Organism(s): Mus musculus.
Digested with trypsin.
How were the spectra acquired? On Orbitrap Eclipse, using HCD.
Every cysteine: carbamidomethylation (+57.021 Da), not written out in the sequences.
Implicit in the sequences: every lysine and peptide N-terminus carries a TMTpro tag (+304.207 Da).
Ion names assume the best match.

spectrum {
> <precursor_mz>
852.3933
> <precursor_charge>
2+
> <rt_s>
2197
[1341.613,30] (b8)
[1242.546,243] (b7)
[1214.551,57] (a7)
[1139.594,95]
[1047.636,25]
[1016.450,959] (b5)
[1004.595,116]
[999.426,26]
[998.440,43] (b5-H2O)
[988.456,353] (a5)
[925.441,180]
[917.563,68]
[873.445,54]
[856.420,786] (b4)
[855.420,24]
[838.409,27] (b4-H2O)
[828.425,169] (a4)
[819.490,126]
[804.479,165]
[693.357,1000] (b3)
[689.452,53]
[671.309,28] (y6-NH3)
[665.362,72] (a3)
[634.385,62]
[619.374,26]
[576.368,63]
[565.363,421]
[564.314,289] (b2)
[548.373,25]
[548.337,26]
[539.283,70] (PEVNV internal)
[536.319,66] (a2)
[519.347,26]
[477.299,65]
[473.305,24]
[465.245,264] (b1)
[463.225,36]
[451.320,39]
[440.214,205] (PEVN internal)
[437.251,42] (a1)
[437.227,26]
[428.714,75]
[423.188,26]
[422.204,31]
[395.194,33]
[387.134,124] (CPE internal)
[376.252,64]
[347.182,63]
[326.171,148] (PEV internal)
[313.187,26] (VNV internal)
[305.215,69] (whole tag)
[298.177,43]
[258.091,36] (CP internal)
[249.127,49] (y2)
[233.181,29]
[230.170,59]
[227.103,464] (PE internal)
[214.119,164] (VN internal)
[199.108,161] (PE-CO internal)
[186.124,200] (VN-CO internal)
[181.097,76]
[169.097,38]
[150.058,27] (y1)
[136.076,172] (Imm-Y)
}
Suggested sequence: CVEYCPEVNVM (prob. 99%)
Chemical formula: C66[13C]7H115N15[15N]2O23S3
Calculated monoisotopic mass: 1702.7689 Da
Matched intensity: 73%
Bonds covered: 9 of 10
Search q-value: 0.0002
Protein match: Mitotic checkpoint protein BUB3 (Bub3, Q9WVA3)
Residues: 101-111
Protein's organism: Mus musculus
Cleavage: one end was not made by the enzyme